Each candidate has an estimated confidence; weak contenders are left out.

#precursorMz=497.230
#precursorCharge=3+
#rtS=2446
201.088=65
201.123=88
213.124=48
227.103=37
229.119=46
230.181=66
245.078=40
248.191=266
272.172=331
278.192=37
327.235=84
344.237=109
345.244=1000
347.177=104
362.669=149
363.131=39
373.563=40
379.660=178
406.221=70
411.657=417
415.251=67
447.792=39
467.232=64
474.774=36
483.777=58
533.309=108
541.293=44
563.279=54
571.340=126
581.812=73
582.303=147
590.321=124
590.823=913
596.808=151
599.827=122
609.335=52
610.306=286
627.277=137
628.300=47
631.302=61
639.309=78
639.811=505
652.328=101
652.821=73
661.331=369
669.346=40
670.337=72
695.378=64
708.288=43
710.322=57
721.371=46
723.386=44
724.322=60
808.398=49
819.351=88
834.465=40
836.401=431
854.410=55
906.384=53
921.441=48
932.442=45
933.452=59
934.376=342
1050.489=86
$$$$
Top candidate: IDS[Phospho]R[Label:13C(6)]PPS[Phospho]PEPPK[Label:2H(4)] (high, 99%)
PTMs: phosphorylation on S3, a heavy SILAC label on R4, phosphorylation on S7 and a SILAC label on K12
Formula: C52[13C]6H92[2H]4N16O25P2
Theoretical neutral mass: 1488.6660 Da
Precursor neutral mass: 1488.668 Da
Peak identities: 248.191 -> y2, 345.244 -> y3, 571.340 -> y5, 932.442 -> y8, 229.119 -> b2, 230.181 -> y2-H2O, 327.235 -> y3-H2O, 834.465 -> y8-H3PO4, 582.303 -> y10-H3PO4 2+, 639.811 -> y11-H3PO4 2+, 201.123 -> a2

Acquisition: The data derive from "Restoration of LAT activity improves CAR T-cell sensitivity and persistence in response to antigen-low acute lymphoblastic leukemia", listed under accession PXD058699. Sample from Homo sapiens. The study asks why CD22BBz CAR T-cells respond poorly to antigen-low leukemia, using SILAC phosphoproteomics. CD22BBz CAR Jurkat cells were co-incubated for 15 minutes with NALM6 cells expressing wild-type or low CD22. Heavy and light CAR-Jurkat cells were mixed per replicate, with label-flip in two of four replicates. Conditions of this sample: strain: Jurkat (CD22BBz CAR clone) co-incubated with NALM6; material: cells; time: 15 min co-incubation; extract: phosphopeptides (TiO2 and Fe-NTA enrichment); fraction: high pH fraction 6. Protein cleavage by trypsin. Mass spectrometer: Q Exactive HF-X. Fragmentation method: HCD.